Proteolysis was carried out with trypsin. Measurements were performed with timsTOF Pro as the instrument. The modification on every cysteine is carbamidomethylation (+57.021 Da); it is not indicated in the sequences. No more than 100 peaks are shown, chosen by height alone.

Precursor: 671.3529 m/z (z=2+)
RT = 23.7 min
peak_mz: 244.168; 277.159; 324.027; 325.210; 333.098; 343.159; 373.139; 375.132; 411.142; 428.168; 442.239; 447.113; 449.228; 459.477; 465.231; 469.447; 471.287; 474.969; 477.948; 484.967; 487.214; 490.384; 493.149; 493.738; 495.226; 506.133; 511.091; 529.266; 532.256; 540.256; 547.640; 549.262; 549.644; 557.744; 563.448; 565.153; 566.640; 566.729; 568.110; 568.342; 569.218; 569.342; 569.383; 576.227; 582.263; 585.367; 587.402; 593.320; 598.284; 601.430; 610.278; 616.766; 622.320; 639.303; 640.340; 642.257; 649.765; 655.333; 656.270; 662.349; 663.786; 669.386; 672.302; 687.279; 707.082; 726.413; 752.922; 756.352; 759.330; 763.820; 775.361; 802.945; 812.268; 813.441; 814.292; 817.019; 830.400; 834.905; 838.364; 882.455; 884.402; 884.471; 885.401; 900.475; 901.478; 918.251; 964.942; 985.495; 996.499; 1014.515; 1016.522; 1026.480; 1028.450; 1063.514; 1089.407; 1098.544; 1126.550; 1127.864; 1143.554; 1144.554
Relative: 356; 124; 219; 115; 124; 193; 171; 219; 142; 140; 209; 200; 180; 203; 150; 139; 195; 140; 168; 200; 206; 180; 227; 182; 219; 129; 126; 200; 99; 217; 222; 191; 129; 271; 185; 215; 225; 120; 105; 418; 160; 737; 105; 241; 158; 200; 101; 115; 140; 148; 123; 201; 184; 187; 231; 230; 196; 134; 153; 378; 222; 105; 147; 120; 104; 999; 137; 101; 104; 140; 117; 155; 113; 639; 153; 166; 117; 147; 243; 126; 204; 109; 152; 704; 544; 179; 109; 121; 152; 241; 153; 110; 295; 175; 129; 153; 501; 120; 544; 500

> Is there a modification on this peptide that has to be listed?
No, none.

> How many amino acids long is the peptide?
The peptide is 13 residues long.

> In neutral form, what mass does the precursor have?
1340.691 Da, found by subtracting 1.00728 from the m/z and multiplying the difference by 2.

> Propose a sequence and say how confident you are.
{"VVENSSGTPNIPK": 0.99}

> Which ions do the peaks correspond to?
244.168 y2, 343.159 int VEN, 471.287 y4, 529.266 b5, 568.342 y5, 598.284 b6-H2O, 662.349 precursor-H2O 2+, 669.386 y6, 726.413 y7, 756.352 b8-H2O, 813.441 y8, 882.455 y9-H2O, 900.475 y9, 901.478 y9 isotope, 996.499 y10-H2O, 1014.515 y10, 1098.544 b11, 1126.550 y11-NH3, 1143.554 y11, 1144.554 y11 isotope

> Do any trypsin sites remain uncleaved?
Count: 0.